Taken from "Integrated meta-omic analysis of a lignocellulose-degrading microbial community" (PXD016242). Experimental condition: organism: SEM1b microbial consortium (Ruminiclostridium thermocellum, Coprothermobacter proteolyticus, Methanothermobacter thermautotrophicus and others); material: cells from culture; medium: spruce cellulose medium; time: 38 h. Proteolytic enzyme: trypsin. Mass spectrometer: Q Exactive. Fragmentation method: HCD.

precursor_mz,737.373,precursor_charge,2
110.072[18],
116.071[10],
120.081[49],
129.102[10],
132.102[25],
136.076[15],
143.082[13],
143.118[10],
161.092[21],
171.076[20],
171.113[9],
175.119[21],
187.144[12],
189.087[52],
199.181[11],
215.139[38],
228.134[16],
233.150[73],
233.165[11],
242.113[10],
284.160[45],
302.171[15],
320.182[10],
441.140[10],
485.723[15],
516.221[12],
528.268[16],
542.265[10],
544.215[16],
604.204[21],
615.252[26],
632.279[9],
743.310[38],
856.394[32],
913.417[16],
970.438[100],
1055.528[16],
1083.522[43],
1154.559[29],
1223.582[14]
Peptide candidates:
* DSFGHAQLGGLASTL - firm
Formula: C64H100N18O22
Calculated monoisotopic mass: 1472.7260 Da
Explained intensity: 77%
Cleavages seen: 10 of 14
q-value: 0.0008
Species: Acetivibrio thermocellus
Measured neutral mass: 1472.731 Da
Explained peaks: [(110.07, "immonium H"), (120.08, "immonium F"), (132.10, "y1"), (143.12, "internal-LG-CO"), (161.09, "internal-ST-CO"), (171.08, "internal-ST-H2O"), (171.11, "internal-LG"), (189.09, "internal-ST"), (215.14, "y2-H2O"), (228.13, "internal-LGG"), (233.15, "y2"), (302.17, "y3-H2O"), (320.18, "y3"), (485.72, "b10^2+"), (516.22, "a5"), (542.27, "b11^2+"), (544.22, "b5"), (615.25, "b6"), (743.31, "b7"), (856.39, "b8"), (913.42, "b9"), (970.44, "b10"), (1055.53, "a11"), (1083.52, "b11"), (1154.56, "b12"), (1223.58, "b13-H2O")]